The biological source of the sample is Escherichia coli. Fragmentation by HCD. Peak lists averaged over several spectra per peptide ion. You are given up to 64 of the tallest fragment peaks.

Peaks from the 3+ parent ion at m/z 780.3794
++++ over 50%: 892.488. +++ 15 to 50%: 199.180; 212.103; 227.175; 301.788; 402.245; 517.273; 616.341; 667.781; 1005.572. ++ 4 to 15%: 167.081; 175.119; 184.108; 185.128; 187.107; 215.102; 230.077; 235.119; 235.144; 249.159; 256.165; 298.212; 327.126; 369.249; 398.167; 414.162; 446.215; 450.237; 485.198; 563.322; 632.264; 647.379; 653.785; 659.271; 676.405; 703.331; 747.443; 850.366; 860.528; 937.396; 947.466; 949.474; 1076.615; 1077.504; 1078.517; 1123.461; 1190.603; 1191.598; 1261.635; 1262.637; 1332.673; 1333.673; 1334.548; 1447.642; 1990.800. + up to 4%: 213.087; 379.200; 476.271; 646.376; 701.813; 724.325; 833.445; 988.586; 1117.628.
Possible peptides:
1) PNPHAWM(ox)SPDNALIYVDNIR: 0.99
Chemical formula: C104H155N29O31S
Monoisotopic mass: 2338.1165 Da
Share of listed intensity explained: 71%
Bond coverage: 12 of 19
Order taken from the database: P1-N2, P3-H4, A5-W6, P9-N11, I14-Y15, N18-I19
Ions assigned: y1 (175.119), a2 (184.108), internal-AL (185.128), internal-VD-CO (187.107), internal-LI-CO (199.180), b2 (212.103), internal-PD (213.087), internal-VD (215.102), internal-LI (227.175), internal-DN (230.077), internal-PH (235.119), internal-ALI (298.212), internal-PDN (327.126), internal-PDNA (398.167), y3 (402.245), internal-SPDN (414.162), b4 (446.215), y4 (517.273), y5 (616.341), b11++ (632.264), b12-NH3++ (659.271), b12++ (667.781), b6 (703.331), b13++ (724.325), b7 (850.366), y7 (892.488), b8 (937.396), y16++ (947.466), y8 (1005.572), y9 (1076.615), b12 (1334.548), b13 (1447.642)